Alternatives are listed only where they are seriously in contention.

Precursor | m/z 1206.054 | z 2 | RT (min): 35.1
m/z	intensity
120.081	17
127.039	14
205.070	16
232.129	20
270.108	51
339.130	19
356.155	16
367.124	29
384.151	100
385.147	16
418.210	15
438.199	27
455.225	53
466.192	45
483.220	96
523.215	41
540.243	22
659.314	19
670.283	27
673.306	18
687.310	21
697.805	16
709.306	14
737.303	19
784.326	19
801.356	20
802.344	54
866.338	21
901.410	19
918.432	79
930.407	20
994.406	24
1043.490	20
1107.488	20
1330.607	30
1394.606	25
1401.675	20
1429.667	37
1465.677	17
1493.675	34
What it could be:
- SVEM(+15.99)HHEQLTEGVPGDNVGFNV (prob. 90%)
Modifications: oxidation on M4
Molecular formula: C102H155N29O37S
Bonds covered: 6 of 21
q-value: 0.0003
Observed mass: 2410.093 Da
Peptide ends: one end was not made by the enzyme
Ion assignments:
120.081	17	Imm-F
127.039	14	?
205.070	16	?
232.129	20	y2
270.108	51	int(PGD)
339.130	19	?
356.155	16	?
367.124	29	?
384.151	100	int(PGDN)
385.147	16	?
418.210	15	y4-H2O
438.199	27	?
455.225	53	?
466.192	45	?
483.220	96	int(PGDNV)
523.215	41	?
540.243	22	int(PGDNVG)
659.314	19	?
670.283	27	?
673.306	18	b6-CH4SO
687.310	21	?
697.805	16	b12++
709.306	14	a6
737.303	19	b6
784.326	19	?
801.356	20	?
802.344	54	b7-CH4SO
866.338	21	?
901.410	19	y9-NH3
918.432	79	y9
930.407	20	b8-CH4SO
994.406	24	b8
1043.490	20	b9-CH4SO
1107.488	20	b9
1330.607	30	b12-CH4SO
1394.606	25	b12
1401.675	20	?
1429.667	37	b13-CH4SO
1465.677	17	a13
1493.675	34	b13

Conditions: The study profiles surface-exposed and secreted proteins of allergenic fungal conidia by trypsin shaving, comparing the Aspergillus fumigatus surface proteome across growth temperatures and germination stages, and extends the comparison to Alternaria alternata, Penicillium rubens and Cladosporium herbarum. Experimental condition: organism: Alternaria alternata; material: resting conidia. The enzyme used for digestion was trypsin. MS used: Q Exactive.